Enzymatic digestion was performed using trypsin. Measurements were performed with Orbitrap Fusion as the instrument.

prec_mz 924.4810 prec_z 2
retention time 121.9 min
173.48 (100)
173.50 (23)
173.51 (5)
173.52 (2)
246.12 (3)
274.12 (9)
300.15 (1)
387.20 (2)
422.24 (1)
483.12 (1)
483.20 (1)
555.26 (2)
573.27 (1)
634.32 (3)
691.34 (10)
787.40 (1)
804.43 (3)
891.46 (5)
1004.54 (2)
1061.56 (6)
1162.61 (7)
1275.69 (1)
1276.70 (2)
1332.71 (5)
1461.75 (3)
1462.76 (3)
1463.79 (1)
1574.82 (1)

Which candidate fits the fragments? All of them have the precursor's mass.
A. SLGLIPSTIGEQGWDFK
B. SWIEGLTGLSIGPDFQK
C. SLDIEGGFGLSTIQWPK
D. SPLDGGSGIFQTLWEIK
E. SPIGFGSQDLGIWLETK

B: SWIEGLTGLSIGPDFQK. Matched b and y ions by option: 0 for A, 15 for B, 0 for C, 0 for D and 0 for E.

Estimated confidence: 99%
Fragment assignments:
m/z 422.24: y3
m/z 634.32: y5
m/z 691.34: y6
m/z 804.43: y7
m/z 891.46: y8
m/z 1004.54: y9
m/z 1061.56: y10
m/z 1162.61: y11
m/z 1275.69: y12
m/z 1332.71: y13
m/z 1461.75: y14
m/z 274.12: b2
m/z 387.20: b3
m/z 573.27: b5
m/z 787.40: b7
m/z 555.26: b5-H2O
m/z 246.12: a2
m/z 300.15: IEG internal
m/z 1276.70: y12 13C
m/z 1462.76: y14 13C